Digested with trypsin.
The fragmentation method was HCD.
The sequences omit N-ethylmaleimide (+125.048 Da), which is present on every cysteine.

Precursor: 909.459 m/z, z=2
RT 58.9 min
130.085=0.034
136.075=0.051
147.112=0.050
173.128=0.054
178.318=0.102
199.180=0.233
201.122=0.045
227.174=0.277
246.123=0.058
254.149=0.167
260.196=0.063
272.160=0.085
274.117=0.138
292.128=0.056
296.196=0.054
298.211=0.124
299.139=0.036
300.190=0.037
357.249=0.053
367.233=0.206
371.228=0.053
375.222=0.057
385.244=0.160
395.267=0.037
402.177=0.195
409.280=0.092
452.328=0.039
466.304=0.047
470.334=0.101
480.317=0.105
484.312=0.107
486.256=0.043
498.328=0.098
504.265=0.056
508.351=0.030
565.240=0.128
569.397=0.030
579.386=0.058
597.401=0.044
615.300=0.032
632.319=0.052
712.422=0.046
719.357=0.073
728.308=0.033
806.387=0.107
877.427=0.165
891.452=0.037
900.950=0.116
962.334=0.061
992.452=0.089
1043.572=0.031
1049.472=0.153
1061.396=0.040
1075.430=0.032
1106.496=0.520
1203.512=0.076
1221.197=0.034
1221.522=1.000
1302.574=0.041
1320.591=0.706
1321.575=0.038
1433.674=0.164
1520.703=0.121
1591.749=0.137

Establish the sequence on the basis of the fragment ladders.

The precursor ion (m/z 909.459, charge 2+) has a neutral mass of 1816.903 Da.

For the y series, read from the C-terminus and start from water plus a proton (19.018):
y1 147.112: +128.094 = K
y2 260.196: +113.084 = L/I
y3 375.222: +115.026 = D
y4 504.265: +129.043 = E
y5 632.319: +128.054 = Q
y6 719.357: +87.038 = S
y7 806.387: +87.030 = S
y8 877.427: +71.040 = A
y9 992.452: +115.025 = D
y10 1049.472: +57.020 = G
y11 1106.496: +57.024 = G
y12 1221.522: +115.026 = D
y13 1320.591: +99.069 = V
y14 1433.674: +113.083 = L/I
y15 1520.703: +87.029 = S
y16 1591.749: +71.046 = A
MH+ - last y ion: 226.16 = a mass that would fit L/I + L/I

b ions in order from the N-terminus, measured from a proton (1.007):
b2 227.174: +226.167 = a mass that would fit L/I + L/I
b3 298.211: +71.037 = A
b4 385.244: +87.033 = S
b5 498.328: +113.084 = L/I
b6 597.401: +99.073 = V
b7 712.422: +115.021 = D

Reading, N- to C-terminus: [226.167]ASLVDGGDASSQEDLK (unresolved stretches are given as masses). L stands for leucine or isoleucine, which have the same mass.

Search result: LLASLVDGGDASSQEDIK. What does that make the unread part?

Gap 226.167 -> LL (226.168)
Total: 1816.905 Da calculated, 1816.903 Da from the precursor.

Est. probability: 99%
Labelled peaks: y1-NH3 130.085; y1 147.112; int. SL-CO 173.128; a2 199.180; int. SL 201.122; b2 227.174; int. LAS-H2O 254.149; y2 260.196; int. LAS 272.160; b3 298.211; int. SLV 300.190; a4 357.249; b4-H2O 367.233; int. ASLV 371.228; y3 375.222; b4 385.244; a5 470.334; b5-H2O 480.317; y4-H2O 486.256; b5 498.328; y4 504.265; a6 569.397; b6-H2O 579.386; b6 597.401; y5-NH3 615.300; y5 632.319; b7 712.422; y6 719.357; y7 806.387; y8 877.427; p-NH3 2+ 900.950; y9 992.452; y10 1049.472; y11 1106.496; y12-H2O 1203.512; y12 1221.522; y13-H2O 1302.574; y13 1320.591; y14 1433.674; y15 1520.703; y16 1591.749